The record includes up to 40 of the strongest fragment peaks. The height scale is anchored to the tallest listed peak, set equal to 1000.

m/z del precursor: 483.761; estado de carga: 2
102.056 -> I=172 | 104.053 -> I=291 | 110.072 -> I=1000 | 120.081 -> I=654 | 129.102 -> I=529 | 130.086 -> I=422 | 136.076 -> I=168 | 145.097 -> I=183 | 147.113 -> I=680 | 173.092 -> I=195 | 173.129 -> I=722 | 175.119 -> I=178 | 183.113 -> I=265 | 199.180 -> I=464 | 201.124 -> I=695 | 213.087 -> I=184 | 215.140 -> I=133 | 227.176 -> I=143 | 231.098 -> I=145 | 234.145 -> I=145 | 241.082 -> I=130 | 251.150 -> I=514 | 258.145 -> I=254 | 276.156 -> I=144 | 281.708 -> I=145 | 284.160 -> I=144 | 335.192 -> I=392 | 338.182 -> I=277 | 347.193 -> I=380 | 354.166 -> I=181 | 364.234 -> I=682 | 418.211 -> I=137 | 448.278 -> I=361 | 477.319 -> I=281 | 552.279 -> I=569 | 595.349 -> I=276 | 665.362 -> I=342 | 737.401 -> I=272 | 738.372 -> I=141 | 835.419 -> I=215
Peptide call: EELFITSK - confident, 99%
Modifications: none; Intensity explained: 31%; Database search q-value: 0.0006; Source protein: Glyoxal reductase (yvgN, O32210); Organism: Bacillus subtilis; Observed mass: 965.507 Da; Order not fixed by the main ion series: E1-L3
Matched peaks: 147.113 y1; 234.145 y2; 335.192 y3; 448.278 y4; 595.349 y5; 129.102 y1-H2O; 130.086 y1-NH3; 241.082 b2-H2O; 354.166 b3-H2O; 102.056 a1; 231.098 a2; 120.081 Imm-F

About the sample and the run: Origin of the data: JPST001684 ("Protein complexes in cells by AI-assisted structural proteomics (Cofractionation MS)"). The material is from Bacillus subtilis subsp. subtilis str. 168. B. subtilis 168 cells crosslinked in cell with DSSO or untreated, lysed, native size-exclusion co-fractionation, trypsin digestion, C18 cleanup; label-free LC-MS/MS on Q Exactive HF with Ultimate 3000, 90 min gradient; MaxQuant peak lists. Digestion of the proteins employed trypsin.